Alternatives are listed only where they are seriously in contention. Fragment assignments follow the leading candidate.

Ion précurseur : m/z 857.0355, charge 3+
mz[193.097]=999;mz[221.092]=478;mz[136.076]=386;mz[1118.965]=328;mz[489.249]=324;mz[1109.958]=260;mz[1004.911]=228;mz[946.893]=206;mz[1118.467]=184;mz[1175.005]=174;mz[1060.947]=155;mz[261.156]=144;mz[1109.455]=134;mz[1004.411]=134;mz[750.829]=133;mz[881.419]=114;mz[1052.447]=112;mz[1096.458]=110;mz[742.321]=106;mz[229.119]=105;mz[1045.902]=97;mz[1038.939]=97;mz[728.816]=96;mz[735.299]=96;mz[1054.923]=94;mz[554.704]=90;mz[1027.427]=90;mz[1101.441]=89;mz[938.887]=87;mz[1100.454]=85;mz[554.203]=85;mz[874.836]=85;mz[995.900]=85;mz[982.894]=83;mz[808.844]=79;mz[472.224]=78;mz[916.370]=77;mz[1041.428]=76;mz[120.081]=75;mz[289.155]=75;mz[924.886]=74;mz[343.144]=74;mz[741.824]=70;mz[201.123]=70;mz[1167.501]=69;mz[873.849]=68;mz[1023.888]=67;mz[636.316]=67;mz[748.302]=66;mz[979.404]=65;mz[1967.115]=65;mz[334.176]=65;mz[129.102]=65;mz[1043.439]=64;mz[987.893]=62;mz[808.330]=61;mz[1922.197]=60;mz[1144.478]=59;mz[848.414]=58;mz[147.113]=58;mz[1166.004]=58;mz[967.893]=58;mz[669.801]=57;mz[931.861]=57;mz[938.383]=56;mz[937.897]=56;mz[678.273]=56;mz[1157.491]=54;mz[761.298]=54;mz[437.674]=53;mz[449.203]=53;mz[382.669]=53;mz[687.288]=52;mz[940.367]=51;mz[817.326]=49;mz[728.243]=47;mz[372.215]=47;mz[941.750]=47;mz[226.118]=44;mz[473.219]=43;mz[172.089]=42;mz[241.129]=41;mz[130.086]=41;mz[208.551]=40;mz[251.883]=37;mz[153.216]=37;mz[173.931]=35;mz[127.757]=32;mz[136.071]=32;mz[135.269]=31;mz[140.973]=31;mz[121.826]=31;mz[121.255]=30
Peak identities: 147.113 y1, 261.156 y2, 489.249 y4, 636.316 y5, 881.419 y8, 946.893 y16++, 1004.411 y17++, 1060.947 y18++, 1118.467 y19++, 1175.005 y20++, 221.092 b2, 334.176 b3, 449.203 b4, 129.102 y1-H2O, 130.086 y1-NH3, 472.224 y4-NH3, 937.897 y16-H2O++, 938.383 y16-NH3++, 995.900 y17-NH3++, 1052.447 y18-NH3++, 1109.455 y19-H2O++, 1109.958 y19-NH3++, 1166.004 y20-H2O++, 193.097 a2, 201.123 int. LD-CO, 229.119 int. LD, 343.144 int. PMN, 120.081 immonium F, 136.076 immonium Y, 938.887 y16-NH3++ iso1, 1004.911 y17++ iso1, 1118.965 y19++ iso1
Best candidate: GYLDLDNYDYGTLFGTSFPMNK with a calcium ion in place of two protons (+37.947 Da) (unlocalised)
Probability correct: 0.90

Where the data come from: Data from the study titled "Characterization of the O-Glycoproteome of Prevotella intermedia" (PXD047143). organism=Prevotella intermedia ATCC 25611 = DSM 20706. Protease used: trypsin. These spectra were measured on Orbitrap Fusion Lumos.